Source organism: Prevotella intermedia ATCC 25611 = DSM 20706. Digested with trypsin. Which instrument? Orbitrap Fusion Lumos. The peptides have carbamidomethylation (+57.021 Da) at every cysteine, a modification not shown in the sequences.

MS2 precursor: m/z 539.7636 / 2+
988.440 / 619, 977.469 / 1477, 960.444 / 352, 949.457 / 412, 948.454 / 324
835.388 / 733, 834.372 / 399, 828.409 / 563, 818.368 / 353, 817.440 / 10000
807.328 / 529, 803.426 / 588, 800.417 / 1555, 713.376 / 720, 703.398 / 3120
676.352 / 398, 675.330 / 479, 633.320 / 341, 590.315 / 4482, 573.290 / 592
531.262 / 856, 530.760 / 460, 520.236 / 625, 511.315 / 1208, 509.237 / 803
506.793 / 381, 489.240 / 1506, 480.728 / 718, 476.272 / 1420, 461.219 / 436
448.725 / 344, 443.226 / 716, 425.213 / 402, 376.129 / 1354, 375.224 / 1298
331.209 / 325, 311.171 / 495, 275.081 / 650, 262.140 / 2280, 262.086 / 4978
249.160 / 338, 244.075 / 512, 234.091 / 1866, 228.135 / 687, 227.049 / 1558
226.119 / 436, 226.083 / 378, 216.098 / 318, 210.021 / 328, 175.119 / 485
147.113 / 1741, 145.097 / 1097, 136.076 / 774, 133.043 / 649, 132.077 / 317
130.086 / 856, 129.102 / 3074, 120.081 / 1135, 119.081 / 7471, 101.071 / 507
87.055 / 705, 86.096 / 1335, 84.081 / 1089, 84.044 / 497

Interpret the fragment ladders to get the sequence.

For precursor m/z 539.7636 and charge 2+: neutral mass 1077.513 Da.

y ions, from the C-terminus, starting at water plus a proton (19.018):
y1 147.113: +128.095 = K
y2 262.140: +115.027 = D
y3 375.224: +113.084 = L/I
y4 476.272: +101.048 = T
y5 590.315: +114.043 = N
y6 703.398: +113.083 = L/I
y7 817.440: +114.042 = N
y8 977.469: +160.029 = C(+57.02)
Going from the last y ion to the whole peptide (MH+): 101.05 = T

b series, reading in from the N-terminus, initial value a proton (1.007):
b2 262.086: +261.079 = a gap that may be C(+57.02) + T, or M(+15.99) + N (this step gives no order)
b3 376.129: +114.043 = N

Answer: the peptide is TCNINTLDK, with calculated mass 1077.512 Da. Telling L from I takes more than these masses.

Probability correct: 0.99
Annotation: imm. K-NH3 (84.081), imm. L/I (86.096), imm. N (87.055), y1-H2O (129.102), y1-NH3 (130.086), imm. C(cam) (133.043), y1 (147.113), internal NT (216.098), internal NI (228.135), a2 (234.091), b2-H2O (244.075), b2 (262.086), y2 (262.140), internal CN (275.081), y3 (375.224), b3 (376.129), internal NINT (443.226), y4 (476.272), y8-NH3++ (480.728), y8++ (489.240), precursor-H2O++ (530.760), y5-NH3 (573.290), y5 (590.315), y6 (703.398), y7-NH3 (800.417), y7 (817.440), y8-NH3 (960.444), y8 (977.469)